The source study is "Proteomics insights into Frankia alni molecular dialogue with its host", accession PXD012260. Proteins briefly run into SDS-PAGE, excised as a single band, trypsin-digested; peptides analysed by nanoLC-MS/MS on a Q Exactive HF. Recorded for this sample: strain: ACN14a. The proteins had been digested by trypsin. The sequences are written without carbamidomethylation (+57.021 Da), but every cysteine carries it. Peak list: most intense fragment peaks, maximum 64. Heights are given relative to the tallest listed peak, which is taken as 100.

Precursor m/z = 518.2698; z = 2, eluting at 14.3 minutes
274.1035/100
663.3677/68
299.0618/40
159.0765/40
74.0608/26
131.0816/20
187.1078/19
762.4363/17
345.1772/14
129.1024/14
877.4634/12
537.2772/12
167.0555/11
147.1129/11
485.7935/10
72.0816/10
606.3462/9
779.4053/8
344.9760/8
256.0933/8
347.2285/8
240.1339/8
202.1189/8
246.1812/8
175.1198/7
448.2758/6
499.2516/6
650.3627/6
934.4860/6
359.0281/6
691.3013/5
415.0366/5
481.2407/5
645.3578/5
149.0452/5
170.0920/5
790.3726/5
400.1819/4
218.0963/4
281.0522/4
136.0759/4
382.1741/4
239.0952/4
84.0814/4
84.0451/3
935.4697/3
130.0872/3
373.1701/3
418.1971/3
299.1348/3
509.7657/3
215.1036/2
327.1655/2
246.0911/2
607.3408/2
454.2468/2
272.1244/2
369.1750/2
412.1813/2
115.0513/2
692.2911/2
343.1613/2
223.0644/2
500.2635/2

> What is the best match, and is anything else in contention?
  TGDVGSATTVK [99%]

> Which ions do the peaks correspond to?
72.0816 = immonium V, 74.0608 = a1, 84.0814 = immonium K-NH3, 129.1024 = y1-H2O, 130.0872 = y1-NH3, 131.0816 = a2, 147.1129 = y1, 159.0765 = b2, 187.1078 = internal DV-CO, 215.1036 = internal DV, 246.1812 = y2, 256.0933 = b3-H2O, 272.1244 = internal GDV, 274.1035 = b3, 345.1772 = a4, 347.2285 = y3, 373.1701 = b4, 412.1813 = b5-H2O, 448.2758 = y4, 606.3462 = y6, 645.3578 = y7-H2O, 663.3677 = y7, 762.4363 = y8, 877.4634 = y9, 934.4860 = y10

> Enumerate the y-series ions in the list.
y1, y2, y3, y4, y6, y7, y8, y9 and y10.